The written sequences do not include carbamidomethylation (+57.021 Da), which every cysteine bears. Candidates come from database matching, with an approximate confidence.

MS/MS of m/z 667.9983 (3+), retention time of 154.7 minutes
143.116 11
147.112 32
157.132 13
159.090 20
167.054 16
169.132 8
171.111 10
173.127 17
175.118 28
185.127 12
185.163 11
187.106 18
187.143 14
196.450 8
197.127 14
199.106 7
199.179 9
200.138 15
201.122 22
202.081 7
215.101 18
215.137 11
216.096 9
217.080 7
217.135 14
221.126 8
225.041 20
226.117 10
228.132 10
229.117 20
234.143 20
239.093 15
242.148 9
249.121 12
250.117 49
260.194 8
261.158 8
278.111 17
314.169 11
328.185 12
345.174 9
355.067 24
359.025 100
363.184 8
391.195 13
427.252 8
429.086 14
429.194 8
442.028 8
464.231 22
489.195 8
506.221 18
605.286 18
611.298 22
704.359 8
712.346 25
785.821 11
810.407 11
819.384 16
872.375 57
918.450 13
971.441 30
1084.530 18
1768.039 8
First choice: NYLDVVDVLVCTFTESK
Probability correct: 99%
Alternative assignments: none
Theoretical neutral mass: 2000.9765 Da | Precursor mass error: -1.7 ppm | Share of listed intensity explained: 42% | Bond coverage: 15 of 16 | Source protein: Pyrin domain-containing protein (A0A671VE10) | Species: Sparus aurata | Precursor neutral mass: 2000.973 Da | Order not fixed by the main ion series: N1-Y2
Peak annotations: y1 (147.112), y2 (234.143), a2 (250.117), b2 (278.111), DVV internal (314.169), LDV internal (328.185), y3-H2O (345.174), y3 (363.184), b3 (391.195), LDVV internal (427.252), DVVD internal (429.194), y4 (464.231), b4-NH3 (489.195), b4 (506.221), b5 (605.286), y5 (611.298), b6 (704.359), y6 (712.346), b7 (819.384), y7 (872.375), b8 (918.450), y8 (971.441), y9 (1084.530)

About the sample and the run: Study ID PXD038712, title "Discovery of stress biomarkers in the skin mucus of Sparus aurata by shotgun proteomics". The origin of the sample is Sparus aurata. Conditions of this sample: material: skin mucus; treatment: hypoxia. The digest was prepared with trypsin. Measurements were performed with Q Exactive as the instrument.